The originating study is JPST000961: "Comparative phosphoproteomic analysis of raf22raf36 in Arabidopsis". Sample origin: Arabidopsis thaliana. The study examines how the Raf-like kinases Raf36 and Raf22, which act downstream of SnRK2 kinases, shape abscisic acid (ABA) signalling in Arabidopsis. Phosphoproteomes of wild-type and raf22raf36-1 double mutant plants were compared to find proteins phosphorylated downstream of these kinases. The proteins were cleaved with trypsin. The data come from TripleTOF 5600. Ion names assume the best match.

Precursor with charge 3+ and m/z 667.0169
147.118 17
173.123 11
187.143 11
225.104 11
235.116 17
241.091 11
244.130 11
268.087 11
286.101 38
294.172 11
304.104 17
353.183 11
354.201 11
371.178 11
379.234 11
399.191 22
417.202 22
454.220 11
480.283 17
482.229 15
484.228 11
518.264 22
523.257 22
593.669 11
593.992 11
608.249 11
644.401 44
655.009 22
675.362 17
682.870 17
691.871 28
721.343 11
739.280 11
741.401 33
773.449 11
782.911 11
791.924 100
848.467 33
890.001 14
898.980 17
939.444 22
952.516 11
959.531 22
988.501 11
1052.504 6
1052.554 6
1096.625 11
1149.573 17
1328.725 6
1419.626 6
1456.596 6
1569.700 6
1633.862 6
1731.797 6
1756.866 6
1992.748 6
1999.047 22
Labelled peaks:
b3-H2O	286.101
b4-H2O	399.191
b4	417.202
y9^2	480.283
y6	644.401
y13-H2O^2	682.870
y13^2	691.871
y14^2	741.401
y15-H2O^2	782.911
y15^2	791.924
y16^2	848.467
y17-H2O^2	890.001
y17^2	898.980
y9	959.531
Best candidate: DSTITVGTQHSLDPLTSVK
Assignment confidence: 0.90
Not ruled out: none
Precursor error: +1.0 ppm
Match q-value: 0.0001
Precursor neutral mass: 1998.029 Da
Residues whose order the peaks leave open: D1-S2, G7-H10, S11-D13, P14-K19